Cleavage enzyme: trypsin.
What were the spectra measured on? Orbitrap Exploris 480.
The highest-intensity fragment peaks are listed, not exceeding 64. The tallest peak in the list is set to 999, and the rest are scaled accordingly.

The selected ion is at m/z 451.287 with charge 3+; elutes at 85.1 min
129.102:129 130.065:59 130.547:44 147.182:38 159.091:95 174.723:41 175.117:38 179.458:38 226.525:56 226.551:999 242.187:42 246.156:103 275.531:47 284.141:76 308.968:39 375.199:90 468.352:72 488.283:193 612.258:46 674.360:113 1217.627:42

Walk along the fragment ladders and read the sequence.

Precursor (3+) at m/z 451.287: neutral mass 1350.839 Da.

The y series goes from the C-terminus, and its starting value is water plus a proton (19.018):
y1 175.117: +156.099 = R
y2 246.156: +71.039 = A
y3 375.199: +129.043 = E
y4 488.283: +113.084 = L/I
y5 674.360: +186.077 = W
Remaining mass between the last y ion and MH+: 677.49 = an unresolved gap

b series, read from the N-terminus, beginning at a proton (1.007):
b2 242.187: +241.180 = possibly K + L/I
b4 468.352: +226.165 = maybe L/I + L/I

From b 468.352, y 674.360 and the neutral mass: 210.14 = possibly L/I + P

Reading, N- to C-terminus: <gap 241.180><gap 226.165><gap 210.14>WLEAR (unresolved stretches are given as masses). L = Leu or Ile.

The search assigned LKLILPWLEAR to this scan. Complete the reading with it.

LK weighs 241.179, for the gap of 241.180.
LI weighs 226.168, for the gap of 226.165.
LP weighs 210.137, for the gap of 210.14.
The whole peptide comes to 1350.839 Da, against 1350.839 measured.

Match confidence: near certain, 99%
Peak annotations: 175.117 y1, 246.156 y2, 375.199 y3, 488.283 y4, 674.360 y5, 242.187 b2, 468.352 b4, 159.091 Imm-W